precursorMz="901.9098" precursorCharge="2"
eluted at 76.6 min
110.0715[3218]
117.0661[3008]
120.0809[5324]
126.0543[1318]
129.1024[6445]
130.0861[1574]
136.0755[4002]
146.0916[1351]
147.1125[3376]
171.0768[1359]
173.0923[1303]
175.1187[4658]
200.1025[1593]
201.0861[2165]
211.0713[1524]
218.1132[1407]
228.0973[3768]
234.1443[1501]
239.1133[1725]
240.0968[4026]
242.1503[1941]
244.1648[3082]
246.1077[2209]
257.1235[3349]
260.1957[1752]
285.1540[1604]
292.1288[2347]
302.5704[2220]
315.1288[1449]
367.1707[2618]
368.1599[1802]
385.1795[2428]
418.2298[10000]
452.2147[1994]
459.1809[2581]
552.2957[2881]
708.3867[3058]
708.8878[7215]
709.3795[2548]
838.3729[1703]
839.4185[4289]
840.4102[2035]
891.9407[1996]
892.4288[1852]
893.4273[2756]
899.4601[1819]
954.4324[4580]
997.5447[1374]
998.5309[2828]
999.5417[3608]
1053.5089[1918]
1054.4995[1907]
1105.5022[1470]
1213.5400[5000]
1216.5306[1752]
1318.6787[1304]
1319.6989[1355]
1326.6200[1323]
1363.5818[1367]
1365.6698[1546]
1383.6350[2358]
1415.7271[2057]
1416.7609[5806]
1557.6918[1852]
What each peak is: 147.1125 = y1 +K; 260.1957 = y2 +I; 552.2957 = y4 +YE; 839.4185 = y7 +GTE; 954.4324 = y8 +D; 1053.5089 = y9 +V; 1213.5400 = y10 +C[+57.0215]; 1326.6200 = y11 +L; 1383.6350 = y12 +G; 1557.6918 = y14 +SS; 246.1077 = b2 +[+57.0215]-ST; 129.1024 = y1-H2O; 130.0861 = y1-NH3; 228.0973 = b2-H2O; 315.1288 = b3-H2O; 459.1809 = b5-H2O; 117.0661 = a1; 218.1132 = a2; 136.0755 = Y immonium
Interpretation: [+57.0215]-STSSGLC[+57.0215]VDGTEYEIK (about even, 60%)
Measured neutral mass: 1801.805 Da

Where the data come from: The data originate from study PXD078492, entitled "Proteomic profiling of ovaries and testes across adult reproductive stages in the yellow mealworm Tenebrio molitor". This one is from Tenebrio molitor. Sample conditions: material: ovary; time: 1 days post-eclosion. Peptides were generated by digestion with trypsin. MS/MS on Q Exactive HF, fragmentation by HCD.